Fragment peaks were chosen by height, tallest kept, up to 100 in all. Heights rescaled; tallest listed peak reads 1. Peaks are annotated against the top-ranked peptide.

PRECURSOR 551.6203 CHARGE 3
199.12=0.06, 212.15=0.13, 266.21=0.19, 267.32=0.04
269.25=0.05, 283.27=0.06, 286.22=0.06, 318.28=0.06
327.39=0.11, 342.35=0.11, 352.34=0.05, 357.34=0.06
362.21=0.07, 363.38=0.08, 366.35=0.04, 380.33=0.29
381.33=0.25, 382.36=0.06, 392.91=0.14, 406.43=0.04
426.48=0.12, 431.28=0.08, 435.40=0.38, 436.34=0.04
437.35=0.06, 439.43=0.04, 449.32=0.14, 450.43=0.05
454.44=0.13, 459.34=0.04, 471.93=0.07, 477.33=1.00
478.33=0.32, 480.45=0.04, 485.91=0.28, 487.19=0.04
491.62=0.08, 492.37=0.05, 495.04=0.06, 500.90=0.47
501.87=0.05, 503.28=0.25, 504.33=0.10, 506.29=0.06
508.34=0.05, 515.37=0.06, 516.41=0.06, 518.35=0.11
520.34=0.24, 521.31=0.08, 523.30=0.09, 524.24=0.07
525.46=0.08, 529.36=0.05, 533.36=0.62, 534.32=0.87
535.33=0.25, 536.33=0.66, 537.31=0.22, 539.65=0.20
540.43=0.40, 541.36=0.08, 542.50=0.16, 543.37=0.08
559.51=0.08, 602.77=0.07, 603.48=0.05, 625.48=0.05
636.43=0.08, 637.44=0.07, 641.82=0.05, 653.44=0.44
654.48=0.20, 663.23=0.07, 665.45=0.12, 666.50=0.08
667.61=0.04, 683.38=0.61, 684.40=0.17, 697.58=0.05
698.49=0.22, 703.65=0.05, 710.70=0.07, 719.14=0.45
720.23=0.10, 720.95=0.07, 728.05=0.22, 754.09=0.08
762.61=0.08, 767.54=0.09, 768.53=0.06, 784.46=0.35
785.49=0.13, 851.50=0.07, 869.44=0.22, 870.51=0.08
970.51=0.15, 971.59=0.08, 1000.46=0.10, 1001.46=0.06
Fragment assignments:
536.33 y6
683.38 y7
500.90 y9^2
653.44 b6
540.43 b5
435.40 y8^2
784.46 b7
485.91 b8^2
537.31 y6 iso1
869.44 y8
728.05 y13^2
654.48 b6 iso1
684.40 y7 iso1
970.51 b8
449.32 y5
392.91 b7^2
785.49 b7 iso1
327.39 b3 or b6^2
342.35 y7^2
1000.46 y9
523.30 b5-NH3
971.59 b8 iso1
541.36 b5 iso1
636.43 b6-NH3
754.09 b14^2
870.51 y8 iso1
559.51 b9^2
431.28 y5-H2O
362.21 y4
1001.46 y9 iso1
199.12 b2
450.43 y5 iso1
Assignment: VVQNVIMWFSSGGTK
Match confidence: firm
Formula: C75H117N19O21S
Calculated monoisotopic mass: 1651.8392 Da
Precursor error: -0.1 ppm
Residues the ladder does not order: Q3-V5, G12-T14

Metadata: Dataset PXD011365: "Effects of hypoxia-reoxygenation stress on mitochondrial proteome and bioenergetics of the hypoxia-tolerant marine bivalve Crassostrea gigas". Material from Magallana gigas was analysed. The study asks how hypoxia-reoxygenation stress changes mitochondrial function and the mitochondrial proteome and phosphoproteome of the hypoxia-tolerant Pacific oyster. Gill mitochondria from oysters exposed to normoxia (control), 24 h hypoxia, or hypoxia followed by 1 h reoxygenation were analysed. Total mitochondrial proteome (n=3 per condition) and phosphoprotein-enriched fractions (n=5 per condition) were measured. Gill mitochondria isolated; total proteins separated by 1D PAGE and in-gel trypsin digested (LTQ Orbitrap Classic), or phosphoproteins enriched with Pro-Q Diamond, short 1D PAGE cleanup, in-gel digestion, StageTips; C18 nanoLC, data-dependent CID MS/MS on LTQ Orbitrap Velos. Recorded for this sample: material: gill mitochondria; extract: phosphoprotein-enriched mitochondrial proteins. Cleaved with trypsin. Fragment masses are of low resolution, good to about 0.5 m/z.